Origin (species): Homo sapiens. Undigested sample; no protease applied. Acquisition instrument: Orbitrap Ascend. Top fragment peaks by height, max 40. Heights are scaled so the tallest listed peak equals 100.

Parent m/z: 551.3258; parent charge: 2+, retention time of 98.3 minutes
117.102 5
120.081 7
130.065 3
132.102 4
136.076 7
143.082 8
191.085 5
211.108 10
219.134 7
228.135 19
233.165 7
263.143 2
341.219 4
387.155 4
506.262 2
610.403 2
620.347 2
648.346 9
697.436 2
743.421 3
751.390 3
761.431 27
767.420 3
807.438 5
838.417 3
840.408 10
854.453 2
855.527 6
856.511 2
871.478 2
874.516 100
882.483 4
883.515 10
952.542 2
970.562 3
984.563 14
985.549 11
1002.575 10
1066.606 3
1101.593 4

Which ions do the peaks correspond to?
132.102 [y1], 219.134 [y2], 648.346 [y5], 761.431 [y6], 874.516 [y7], 1002.575 [y8], 228.135 [b2], 341.219 [b3], 610.403 [b5], 697.436 [b6], 883.515 [b7], 743.421 [y6-H2O], 856.511 [y7-H2O], 984.563 [y8-H2O], 985.549 [y8-NH3], 211.108 [b2-NH3], 952.542 [b8-H2O]

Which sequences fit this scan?
VQLIRSWSL
Reliability: secure, 99%

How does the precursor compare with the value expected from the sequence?
Theory gives m/z 551.3244; the error is then +2.6 ppm.

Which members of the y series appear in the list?
y1, y2, y5, y6, y7 and y8.

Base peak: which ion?
m/z 874.516 is due to y7, that is, the last 7 residues (LIRSWSL), charge 1+.